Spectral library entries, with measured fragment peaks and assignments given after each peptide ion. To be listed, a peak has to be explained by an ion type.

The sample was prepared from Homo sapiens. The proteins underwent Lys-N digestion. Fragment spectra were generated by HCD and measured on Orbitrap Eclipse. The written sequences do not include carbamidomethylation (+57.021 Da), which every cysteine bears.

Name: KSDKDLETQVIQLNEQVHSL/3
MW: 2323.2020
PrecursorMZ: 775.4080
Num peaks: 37
199.107 10 b2-NH3
214.155 14 internal IQ-CO
230.114 26 internal TQ
242.149 21 internal IQ
338.179 12 y3-H2O
356.191 78 y3
455.259 19 y4
514.259 27 b9-H2O++
514.752 33 b9-NH3++
523.261 43 b9++
525.271 14 y9-H2O++
563.787 33 b10-H2O++
564.288 42 b10-NH3++
572.797 62 b10++
583.318 20 y5
629.341 14 b11++
629.847 17 b11++ isotope
687.370 14 b6
693.365 14 b12++
694.349 20 y6-H2O
695.340 20 y6-NH3
712.358 35 y6
798.408 13 b7-H2O
808.403 20 y7-H2O
809.384 24 y7-NH3
826.405 81 y7
899.432 18 b8-H2O
917.449 25 b8
922.467 19 y8-NH3
939.485 100 y8
1045.515 52 b9
1049.535 29 y9-H2O
1050.525 78 y9-NH3
1067.554 73 y9
1144.575 97 b10
1180.612 47 y10
1257.684 34 b11
Match confidence: 99%

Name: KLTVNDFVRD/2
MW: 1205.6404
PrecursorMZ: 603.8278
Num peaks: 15
120.081 11 imm. F
129.113 5 imm. R
201.124 4 internal TV
224.176 6 b2-H2O
242.185 8 b2
536.279 14 y4
537.304 5 b9++
594.820 13 precursor-H2O++
651.310 7 y5
671.369 4 b6
765.353 32 y6
864.429 25 y7
947.461 6 y8-H2O
965.468 100 y8
1078.553 41 y9
Match confidence: 99%